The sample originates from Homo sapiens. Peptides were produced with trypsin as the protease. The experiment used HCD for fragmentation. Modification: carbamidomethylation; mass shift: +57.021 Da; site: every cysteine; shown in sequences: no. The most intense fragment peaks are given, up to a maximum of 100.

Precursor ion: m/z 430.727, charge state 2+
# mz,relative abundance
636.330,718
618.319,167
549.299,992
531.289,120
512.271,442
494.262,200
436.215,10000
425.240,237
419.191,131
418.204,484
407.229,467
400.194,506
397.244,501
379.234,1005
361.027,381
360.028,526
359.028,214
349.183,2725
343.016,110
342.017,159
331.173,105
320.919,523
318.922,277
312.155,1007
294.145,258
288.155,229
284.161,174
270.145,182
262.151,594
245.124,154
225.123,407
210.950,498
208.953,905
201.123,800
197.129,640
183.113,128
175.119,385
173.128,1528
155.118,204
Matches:
* (pyro)-QLSLSSSR	confident
Molecular formula: C35H61N11O14
Taxon: Homo sapiens
Neutral mass: 859.439 Da
Peaks accounted for: 173.128 -> internal-LS-CO, 175.119 -> y1, 183.113 -> internal-LS-H2O, 197.129 -> a2, 201.123 -> internal-LS, 225.123 -> b2, 245.124 -> y2-NH3, 262.151 -> y2, 270.145 -> internal-SLS-H2O, 284.161 -> a3, 288.155 -> internal-SLS, 294.145 -> b3-H2O, 312.155 -> b3, 331.173 -> y3-H2O, 349.183 -> y3, 397.244 -> a4, 407.229 -> b4-H2O, 418.204 -> y4-H2O, 419.191 -> y4-NH3, 425.240 -> b4, 436.215 -> y4, 494.262 -> b5-H2O, 512.271 -> b5, 531.289 -> y5-H2O, 549.299 -> y5, 618.319 -> y6-H2O, 636.330 -> y6